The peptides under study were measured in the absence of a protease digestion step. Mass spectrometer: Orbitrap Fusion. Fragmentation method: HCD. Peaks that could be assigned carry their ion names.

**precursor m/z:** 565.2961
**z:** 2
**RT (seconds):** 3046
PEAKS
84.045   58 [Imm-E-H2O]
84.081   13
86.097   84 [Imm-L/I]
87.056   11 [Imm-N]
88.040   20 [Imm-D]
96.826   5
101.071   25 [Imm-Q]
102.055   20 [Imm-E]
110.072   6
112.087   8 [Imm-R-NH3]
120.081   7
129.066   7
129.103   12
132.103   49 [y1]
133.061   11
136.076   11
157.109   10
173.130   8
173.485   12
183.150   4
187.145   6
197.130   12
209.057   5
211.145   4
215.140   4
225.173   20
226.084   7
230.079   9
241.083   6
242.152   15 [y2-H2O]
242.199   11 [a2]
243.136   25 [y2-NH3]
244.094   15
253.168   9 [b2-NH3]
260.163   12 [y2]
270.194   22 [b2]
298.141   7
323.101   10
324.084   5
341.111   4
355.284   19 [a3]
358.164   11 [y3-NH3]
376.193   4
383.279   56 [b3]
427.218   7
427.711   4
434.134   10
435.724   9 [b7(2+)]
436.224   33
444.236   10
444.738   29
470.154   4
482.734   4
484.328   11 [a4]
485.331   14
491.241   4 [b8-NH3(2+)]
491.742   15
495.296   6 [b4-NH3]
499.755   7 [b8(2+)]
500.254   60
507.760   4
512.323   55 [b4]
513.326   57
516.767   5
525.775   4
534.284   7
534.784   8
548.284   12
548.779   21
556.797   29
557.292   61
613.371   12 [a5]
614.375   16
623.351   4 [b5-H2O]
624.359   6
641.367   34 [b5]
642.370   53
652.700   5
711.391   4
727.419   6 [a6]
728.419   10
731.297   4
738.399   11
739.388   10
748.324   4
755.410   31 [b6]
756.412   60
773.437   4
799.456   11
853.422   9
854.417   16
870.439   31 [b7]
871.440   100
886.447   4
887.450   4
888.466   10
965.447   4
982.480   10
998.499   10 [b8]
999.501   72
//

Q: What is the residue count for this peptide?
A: 9 residues in total.

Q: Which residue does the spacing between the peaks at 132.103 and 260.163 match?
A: Gap 128.060: glutamine (Q), residue mass 128.059.

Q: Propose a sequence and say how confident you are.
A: RLLEENDQL
Reliability: 99%
Other candidates: none

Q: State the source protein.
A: SS18-like protein 2 (SS18L2, Q9UHA2), residues 23 to 31.

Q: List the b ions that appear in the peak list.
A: b2, b3, b4, b5, b6, b7 and b8.